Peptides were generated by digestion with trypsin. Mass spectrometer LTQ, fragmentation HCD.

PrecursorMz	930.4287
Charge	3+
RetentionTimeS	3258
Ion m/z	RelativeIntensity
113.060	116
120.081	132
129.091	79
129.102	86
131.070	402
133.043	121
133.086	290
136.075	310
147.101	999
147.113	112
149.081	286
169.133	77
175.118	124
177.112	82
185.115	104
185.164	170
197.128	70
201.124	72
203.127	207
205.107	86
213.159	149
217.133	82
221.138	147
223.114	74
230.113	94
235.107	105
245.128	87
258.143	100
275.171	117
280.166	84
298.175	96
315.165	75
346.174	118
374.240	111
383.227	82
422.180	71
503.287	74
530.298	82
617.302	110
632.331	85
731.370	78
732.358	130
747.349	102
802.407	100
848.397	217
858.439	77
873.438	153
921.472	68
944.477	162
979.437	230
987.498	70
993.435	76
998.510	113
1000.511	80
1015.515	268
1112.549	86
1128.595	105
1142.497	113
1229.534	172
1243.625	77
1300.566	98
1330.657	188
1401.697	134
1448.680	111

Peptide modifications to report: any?
Yes, it is modified: carbamidomethylation on C13.

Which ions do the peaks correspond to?
147.113 [y(1) +K]; 275.171 [y(2) +Q]; 374.240 [y(3) +V]; 503.287 [y(4) +E]; 632.331 [y(5) +E]; 747.349 [y(6) +D]; 848.397 [y(7) +T]; 979.437 [y(8) +M]; 1142.497 [y(9) +Y]; 1229.534 [y(10) +S]; 1300.566 [y(11) +A]; 213.159 [b(2) +IV]; 617.302 [b(6)]; 858.439 [b(8) +LQ]; 1000.511 [b(10) +AA]; 129.102 [y(1)-H2O]; 258.143 [y(2)-NH3]; 185.164 [a(2)]; 230.113 [int AAS]; 133.043 [imm. C(cam)]; 136.075 [imm. Y]

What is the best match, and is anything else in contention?
IVTDGMLQAASEC(+57.02)LASYMTDEEVQK [almost certain, 99%]

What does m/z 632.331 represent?
The peak at m/z 632.331 is the ion y(5), which here means the last 5 residues (EEVQK), charge 1+.